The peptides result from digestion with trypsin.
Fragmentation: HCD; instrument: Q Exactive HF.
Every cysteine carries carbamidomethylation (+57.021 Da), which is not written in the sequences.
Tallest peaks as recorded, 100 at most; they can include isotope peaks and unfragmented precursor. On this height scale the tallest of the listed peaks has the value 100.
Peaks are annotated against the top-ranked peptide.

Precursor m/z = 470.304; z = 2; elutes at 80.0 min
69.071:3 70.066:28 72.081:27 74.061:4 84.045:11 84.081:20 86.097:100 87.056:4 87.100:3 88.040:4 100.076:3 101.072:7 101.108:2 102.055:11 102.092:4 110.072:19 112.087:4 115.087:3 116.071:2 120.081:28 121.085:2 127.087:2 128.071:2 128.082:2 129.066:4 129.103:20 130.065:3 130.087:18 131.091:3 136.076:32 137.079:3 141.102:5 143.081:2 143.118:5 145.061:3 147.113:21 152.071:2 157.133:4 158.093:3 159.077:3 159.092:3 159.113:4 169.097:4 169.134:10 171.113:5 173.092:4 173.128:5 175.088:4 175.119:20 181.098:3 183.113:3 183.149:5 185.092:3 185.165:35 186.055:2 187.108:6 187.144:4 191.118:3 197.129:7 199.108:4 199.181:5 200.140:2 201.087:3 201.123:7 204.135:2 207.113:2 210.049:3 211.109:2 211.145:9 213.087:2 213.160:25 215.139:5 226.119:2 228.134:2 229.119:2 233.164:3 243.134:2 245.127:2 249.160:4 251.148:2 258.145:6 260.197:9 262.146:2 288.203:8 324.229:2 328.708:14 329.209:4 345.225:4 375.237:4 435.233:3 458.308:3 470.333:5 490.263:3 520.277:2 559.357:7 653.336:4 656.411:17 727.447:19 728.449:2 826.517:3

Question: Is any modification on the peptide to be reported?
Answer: Nope.

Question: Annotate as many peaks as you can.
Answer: 175.119 (y1 +R) | 345.225 (y3 +VA) | 458.308 (y4 +I) | 559.357 (y5 +T) | 656.411 (y6 +P) | 328.708 (y6++) | 727.447 (y7 +A) | 826.517 (y8 +V) | 213.160 (b2 +IV) | 158.093 (y1-NH3) | 185.165 (a2) | 141.102 (internal AP-CO) | 143.118 (internal VA-CO) | 169.097 (internal AP) | 171.113 (internal VA) | 181.098 (internal PT-H2O) | 187.144 (internal TI-CO) | 197.129 (internal TI-H2O) | 199.108 (internal PT) | 215.139 (internal TI) | 70.066 (Imm-P) | 72.081 (Imm-V) | 74.061 (Imm-T) | 86.097 (Imm-L/I) | 112.087 (Imm-R-NH3) | 87.100 (Imm-L/I M+1) | 329.209 (y6++ M+1) | 728.449 (y7 M+1)

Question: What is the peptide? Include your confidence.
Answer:
- IVAPTIVAR, 99%